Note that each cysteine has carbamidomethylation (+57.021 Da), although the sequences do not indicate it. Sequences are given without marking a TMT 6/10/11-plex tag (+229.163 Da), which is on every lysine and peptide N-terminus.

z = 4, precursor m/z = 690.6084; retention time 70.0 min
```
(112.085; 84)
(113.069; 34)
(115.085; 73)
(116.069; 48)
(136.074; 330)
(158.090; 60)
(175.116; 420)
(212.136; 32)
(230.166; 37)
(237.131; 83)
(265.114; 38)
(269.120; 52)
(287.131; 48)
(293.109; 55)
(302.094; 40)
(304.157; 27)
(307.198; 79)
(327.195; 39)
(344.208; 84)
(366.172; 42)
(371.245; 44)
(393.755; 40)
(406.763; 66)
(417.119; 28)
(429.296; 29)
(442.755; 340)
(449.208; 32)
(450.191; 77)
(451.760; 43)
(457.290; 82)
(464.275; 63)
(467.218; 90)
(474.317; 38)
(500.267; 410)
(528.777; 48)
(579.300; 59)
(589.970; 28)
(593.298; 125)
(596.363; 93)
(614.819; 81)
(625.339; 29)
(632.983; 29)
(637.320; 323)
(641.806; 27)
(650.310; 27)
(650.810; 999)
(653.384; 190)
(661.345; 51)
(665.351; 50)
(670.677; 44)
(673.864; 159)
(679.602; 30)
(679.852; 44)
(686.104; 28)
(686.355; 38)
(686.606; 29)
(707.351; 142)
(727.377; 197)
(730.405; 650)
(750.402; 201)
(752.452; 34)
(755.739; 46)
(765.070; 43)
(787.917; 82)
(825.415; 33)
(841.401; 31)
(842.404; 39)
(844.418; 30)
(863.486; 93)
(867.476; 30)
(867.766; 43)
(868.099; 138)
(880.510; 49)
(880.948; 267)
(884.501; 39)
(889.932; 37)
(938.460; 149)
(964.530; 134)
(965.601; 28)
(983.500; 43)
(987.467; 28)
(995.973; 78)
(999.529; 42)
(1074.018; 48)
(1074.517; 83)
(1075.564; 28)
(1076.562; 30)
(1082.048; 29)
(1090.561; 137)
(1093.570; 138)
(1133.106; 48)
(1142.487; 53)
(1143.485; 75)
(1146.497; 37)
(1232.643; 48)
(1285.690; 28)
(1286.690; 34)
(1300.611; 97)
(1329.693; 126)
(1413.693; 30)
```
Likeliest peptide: NLRGVDDGEDIPRETLIGIYER, 99%
Modifications: only the fixed ones; Share of listed intensity explained: 82%; Backbone bonds with an ion: 20 of 21; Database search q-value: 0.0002; Taxon: Mus musculus; Order not shown by the fragments: G4-V5
Peak identities: 112.085 immonium R-NH3 | 136.074 immonium Y | 158.090 y1-NH3 | 175.116 y1 | 230.166 intact tag | 265.114 internal YE-CO | 287.131 y2-NH3 | 293.109 internal YE | 302.094 internal DGE | 304.157 y2 | 307.198 b3++ | 327.195 b4-NH3++ | 344.208 b1 | 417.119 internal DDGE | 429.296 a2 | 442.755 b6++ | 449.208 y3-H2O | 450.191 y3-NH3 | 457.290 b2 | 467.218 y3 | 500.267 b7++ | 528.777 b8++ | 593.298 b9++ | 596.363 b3-NH3 | 625.339 y10++ | 632.983 b15+++ | 637.320 y5 | 641.806 b10-H2O++ | 650.810 b10++ | 653.384 b4-NH3 | 665.351 y11-NH3++ | 670.677 b16+++ | 673.864 y11++ | 686.104 prec-H2O++++ | 686.355 prec-NH3++++ | 686.606 prec-NH3++++ isotope | 707.351 b11++ | 727.377 b18+++ | 730.405 y12++ | 750.402 y6 | 752.452 b5-NH3 | 765.070 b19+++ | 787.917 y13++ | 825.415 b13-NH3++ | 863.486 y7 | 867.476 b6-NH3 | 880.948 y15++ | 884.501 b6 | 889.932 b14-NH3++ | 938.460 y16++ | 964.530 y8 | 987.467 y17-NH3++ | 995.973 y17++ | 999.529 b7 | 1074.018 y19++ | 1074.517 y19++ isotope | 1075.564 y9-H2O | 1076.562 y9-H2O isotope | 1082.048 b18-NH3++ | 1090.561 b18++ | 1093.570 y9 | 1232.643 y10-NH3 | 1300.611 b10 | 1329.693 y11-NH3 | 1413.693 b11

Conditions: Taxonomy: Mus musculus. Experimental condition: run type: fraction series; material: striatum; mixed conditions: vehicle + L-dopa and sitagliptin + L-dopa; fraction: fraction 11. Protease for the digest: trypsin. Acquisition details: instrument Orbitrap Exploris 240, fragmentation HCD.